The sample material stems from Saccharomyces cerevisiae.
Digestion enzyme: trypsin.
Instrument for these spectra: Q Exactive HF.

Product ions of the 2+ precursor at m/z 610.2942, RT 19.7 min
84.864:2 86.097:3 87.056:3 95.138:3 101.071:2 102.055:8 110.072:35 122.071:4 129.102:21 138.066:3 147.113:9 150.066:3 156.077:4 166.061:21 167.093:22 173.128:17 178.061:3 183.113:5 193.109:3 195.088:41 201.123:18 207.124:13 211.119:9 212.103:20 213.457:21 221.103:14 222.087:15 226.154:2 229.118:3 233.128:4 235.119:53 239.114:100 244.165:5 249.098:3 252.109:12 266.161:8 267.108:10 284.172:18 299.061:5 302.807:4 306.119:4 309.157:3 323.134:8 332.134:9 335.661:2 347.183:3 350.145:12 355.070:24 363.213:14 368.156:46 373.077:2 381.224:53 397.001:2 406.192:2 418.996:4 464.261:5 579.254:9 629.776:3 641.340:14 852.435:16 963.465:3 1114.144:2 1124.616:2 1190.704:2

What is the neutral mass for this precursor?
Multiplying (m/z − 1.00728) by 2 gives a neutral mass of 1218.574 Da.

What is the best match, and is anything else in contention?
THEPNPYPHK
Assignment confidence: 99%

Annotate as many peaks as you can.
imm N 87.056
imm E 102.055
imm H 110.072
y1-18 129.102
y1 147.113
internal PH-28 207.124
a2 211.119
internal PN 212.103
b2-18 221.103
internal PH 235.119
b2 239.114
internal HE-18 249.098
y2-18 266.161
internal HE 267.108
y2 284.172
internal PNP 309.157
b3-18 350.145
y3-18 363.213
b3 368.156
y3 381.224
b5 579.254
y5 641.340
y7 852.435
y8-18 963.465

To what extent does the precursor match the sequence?
Error -3.5 ppm vs. calculated m/z 610.2964.